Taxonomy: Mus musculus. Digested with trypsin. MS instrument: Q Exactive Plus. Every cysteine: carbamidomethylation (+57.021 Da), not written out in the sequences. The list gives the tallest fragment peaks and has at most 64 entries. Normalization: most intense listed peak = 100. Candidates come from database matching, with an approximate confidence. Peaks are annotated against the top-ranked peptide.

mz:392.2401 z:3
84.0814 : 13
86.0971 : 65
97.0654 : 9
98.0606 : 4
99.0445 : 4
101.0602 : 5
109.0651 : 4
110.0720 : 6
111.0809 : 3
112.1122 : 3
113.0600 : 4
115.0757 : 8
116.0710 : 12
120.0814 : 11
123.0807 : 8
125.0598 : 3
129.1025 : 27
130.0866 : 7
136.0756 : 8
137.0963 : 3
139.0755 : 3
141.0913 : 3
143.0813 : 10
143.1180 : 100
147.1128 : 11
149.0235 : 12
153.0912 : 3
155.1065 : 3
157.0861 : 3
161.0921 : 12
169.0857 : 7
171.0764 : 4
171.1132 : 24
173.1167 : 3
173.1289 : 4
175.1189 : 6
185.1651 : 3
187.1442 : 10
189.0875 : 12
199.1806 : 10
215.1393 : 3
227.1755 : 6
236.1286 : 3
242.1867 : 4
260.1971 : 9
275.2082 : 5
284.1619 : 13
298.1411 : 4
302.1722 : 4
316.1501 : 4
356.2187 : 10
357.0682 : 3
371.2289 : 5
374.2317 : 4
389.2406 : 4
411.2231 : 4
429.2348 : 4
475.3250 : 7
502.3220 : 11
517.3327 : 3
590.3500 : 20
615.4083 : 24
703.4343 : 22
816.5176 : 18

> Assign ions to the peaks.
84.08 -> imm(K-17); 86.10 -> imm(L/I); 129.10 -> y1-18; 130.09 -> y1-17; 143.12 -> a2; 147.11 -> y1; 161.09 -> int(ST-28); 171.08 -> int(ST-18); 171.11 -> b2; 187.14 -> int(TL-28); 189.09 -> int(ST); 199.18 -> int(LI-28); 215.14 -> int(TL); 227.18 -> int(LI); 242.19 -> int(LK); 275.21 -> y2; 284.16 -> int(STL-18); 298.14 -> int(IDS-18); 302.17 -> int(STL); 316.15 -> int(IDS); 429.23 -> int(LIDS); 475.33 -> y4; 590.35 -> y5; 703.43 -> y6; 816.52 -> y7

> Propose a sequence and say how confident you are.
AVSTLIDSLKK
P(correct): 0.99

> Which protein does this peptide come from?
Protein MON2 homolog (Mon2, Q80TL7), residues 1646 to 1656.